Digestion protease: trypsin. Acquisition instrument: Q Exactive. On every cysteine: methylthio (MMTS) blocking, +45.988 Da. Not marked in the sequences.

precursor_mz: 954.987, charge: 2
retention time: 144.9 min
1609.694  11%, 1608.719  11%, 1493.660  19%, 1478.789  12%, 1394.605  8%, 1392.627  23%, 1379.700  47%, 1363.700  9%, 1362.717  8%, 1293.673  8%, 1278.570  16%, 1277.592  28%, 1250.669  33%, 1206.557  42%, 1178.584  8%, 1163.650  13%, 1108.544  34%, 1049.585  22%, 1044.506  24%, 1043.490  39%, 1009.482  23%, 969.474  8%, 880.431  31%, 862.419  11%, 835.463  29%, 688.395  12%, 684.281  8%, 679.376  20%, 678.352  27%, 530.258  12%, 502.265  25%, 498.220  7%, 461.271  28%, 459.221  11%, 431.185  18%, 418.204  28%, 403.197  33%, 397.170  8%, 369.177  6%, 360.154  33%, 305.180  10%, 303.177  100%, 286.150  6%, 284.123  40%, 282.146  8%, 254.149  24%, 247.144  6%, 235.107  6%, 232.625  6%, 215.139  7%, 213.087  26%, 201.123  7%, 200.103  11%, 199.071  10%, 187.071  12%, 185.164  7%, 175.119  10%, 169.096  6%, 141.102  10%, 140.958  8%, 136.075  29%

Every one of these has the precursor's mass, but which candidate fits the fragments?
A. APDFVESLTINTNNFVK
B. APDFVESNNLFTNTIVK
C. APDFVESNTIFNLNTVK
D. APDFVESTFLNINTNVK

Answer: C
Matched b and y ions per candidate: 8 for A, 9 for B, 12 for C and 10 for D.

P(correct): 99%
Marked peaks: [(141.102, "a2"), (169.096, "b2"), (284.123, "b3"), (360.154, "PDF internal"), (403.197, "a4"), (431.185, "b4"), (459.221, "PDFV internal"), (461.271, "y4"), (502.265, "a5"), (530.258, "b5"), (688.395, "y6"), (835.463, "y7"), (862.419, "y15-17^2"), (1049.585, "y9"), (1163.650, "y10"), (1250.669, "y11"), (1379.700, "y12"), (1478.789, "y13")]